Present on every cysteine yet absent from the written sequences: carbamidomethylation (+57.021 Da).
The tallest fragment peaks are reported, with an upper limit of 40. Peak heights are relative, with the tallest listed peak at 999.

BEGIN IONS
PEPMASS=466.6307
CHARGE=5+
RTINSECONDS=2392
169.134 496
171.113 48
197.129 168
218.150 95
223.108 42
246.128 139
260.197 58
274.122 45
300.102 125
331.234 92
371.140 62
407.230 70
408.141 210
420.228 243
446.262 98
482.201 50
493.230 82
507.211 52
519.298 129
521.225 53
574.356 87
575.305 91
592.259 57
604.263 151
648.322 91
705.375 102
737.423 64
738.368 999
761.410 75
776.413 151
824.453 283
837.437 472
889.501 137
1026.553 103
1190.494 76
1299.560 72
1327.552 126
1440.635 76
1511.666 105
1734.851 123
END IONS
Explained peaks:
mz,ion
260.197,y2
420.228,y3
519.298,y4
705.375,y5
776.413,y6
889.501,y7
1026.553,y8
1734.851,y14
171.113,b2
1440.635,b13
Call: IGSAEHPM(+15.99)TPEHHIAWVCLK
Est. probability: 90%
Mods: oxidation on M8; Formula: C103H157N29O29S2; Share of listed intensity explained: 20%; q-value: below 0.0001; Protein match: Desulfoferrodoxin (dfx, A0A0B7GX85); Residues: 65-84; Precursor neutral mass: 2328.117 Da

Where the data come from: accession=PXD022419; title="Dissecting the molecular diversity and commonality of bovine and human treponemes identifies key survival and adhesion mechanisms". Protease for the digest: trypsin. Spectra from Q Exactive.